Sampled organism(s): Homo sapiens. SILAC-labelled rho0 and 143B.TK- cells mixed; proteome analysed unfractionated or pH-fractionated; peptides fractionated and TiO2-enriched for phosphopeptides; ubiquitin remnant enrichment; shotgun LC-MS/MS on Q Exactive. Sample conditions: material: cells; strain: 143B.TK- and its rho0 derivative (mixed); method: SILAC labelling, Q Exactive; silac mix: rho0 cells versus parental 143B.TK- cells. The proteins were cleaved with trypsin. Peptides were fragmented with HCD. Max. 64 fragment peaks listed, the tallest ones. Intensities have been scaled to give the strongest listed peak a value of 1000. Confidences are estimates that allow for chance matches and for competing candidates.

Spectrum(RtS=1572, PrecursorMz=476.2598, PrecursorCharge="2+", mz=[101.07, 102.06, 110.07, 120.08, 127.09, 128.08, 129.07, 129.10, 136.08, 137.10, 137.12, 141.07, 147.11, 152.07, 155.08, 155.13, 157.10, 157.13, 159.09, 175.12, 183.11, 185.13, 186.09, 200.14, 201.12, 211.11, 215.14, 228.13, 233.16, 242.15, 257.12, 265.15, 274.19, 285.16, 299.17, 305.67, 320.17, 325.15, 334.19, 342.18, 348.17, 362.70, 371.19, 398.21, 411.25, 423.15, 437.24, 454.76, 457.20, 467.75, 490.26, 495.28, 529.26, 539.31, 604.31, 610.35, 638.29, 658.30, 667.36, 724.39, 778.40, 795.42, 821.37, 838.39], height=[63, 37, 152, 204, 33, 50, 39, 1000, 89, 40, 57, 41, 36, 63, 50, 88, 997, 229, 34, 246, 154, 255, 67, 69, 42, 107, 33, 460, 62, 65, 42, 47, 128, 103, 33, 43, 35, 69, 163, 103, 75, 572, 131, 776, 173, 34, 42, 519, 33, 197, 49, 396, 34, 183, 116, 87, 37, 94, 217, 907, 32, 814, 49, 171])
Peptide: [Carbamyl]-LAGGAQHVR
Posterior probability: 99%
Calculated monoisotopic mass: 950.5046 Da
Bonds covered: 8 of 8
Protein's organism: Homo sapiens
Order not shown by the fragments: none
Peak assignments:
mz,ion
129.10,a1
157.10,b1
724.39,y7
795.42,y8
398.21,y8^2
362.70,y7^2
228.13,b2
175.12,y1
667.36,y6
467.75,precursor-NH3^2
539.31,y4
411.25,y3
334.19,y6^2
110.07,imm. H
274.19,y2
285.16,b3
342.18,b4
610.35,y5
200.14,a2
186.09,int(AGG)
101.07,imm. Q
305.67,y5^2
257.12,int(GAQ)
129.07,int(AG)
778.40,y8-NH3